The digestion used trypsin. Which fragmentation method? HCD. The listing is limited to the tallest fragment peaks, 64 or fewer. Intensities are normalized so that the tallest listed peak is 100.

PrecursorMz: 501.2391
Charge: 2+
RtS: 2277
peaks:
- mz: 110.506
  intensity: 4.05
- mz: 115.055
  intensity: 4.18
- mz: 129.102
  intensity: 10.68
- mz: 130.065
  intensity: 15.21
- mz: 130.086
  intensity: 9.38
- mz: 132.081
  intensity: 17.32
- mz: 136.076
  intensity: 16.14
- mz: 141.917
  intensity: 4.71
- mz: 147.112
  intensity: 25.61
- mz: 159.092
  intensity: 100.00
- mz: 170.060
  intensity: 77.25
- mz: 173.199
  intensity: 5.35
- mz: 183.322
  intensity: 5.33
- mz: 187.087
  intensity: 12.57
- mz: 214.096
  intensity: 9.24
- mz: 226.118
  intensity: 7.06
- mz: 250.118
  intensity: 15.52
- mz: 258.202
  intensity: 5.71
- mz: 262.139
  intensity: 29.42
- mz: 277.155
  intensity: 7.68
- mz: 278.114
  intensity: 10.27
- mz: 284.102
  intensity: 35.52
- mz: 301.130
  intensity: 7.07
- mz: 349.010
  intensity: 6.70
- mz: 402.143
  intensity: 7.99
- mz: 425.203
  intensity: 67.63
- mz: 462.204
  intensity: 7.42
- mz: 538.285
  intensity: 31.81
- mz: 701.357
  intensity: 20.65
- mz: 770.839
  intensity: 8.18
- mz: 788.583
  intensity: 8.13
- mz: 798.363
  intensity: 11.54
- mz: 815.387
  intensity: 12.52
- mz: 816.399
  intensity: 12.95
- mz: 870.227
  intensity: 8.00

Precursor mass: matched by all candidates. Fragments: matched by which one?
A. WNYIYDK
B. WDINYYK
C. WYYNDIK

A
The matched b and y ions number 7 for A, 2 for B and 2 for C.

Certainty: 99%
Marked peaks: 129.102 (y1-H2O); 130.086 (y1-NH3); 136.076 (imm(Y)); 147.112 (y1); 159.092 (imm(W)); 250.118 (internal NY-CO); 262.139 (y2); 277.155 (internal YI); 278.114 (internal NY); 284.102 (b2-NH3); 301.130 (b2); 425.203 (y3); 538.285 (y4); 701.357 (y5); 798.363 (y6-NH3); 815.387 (y6)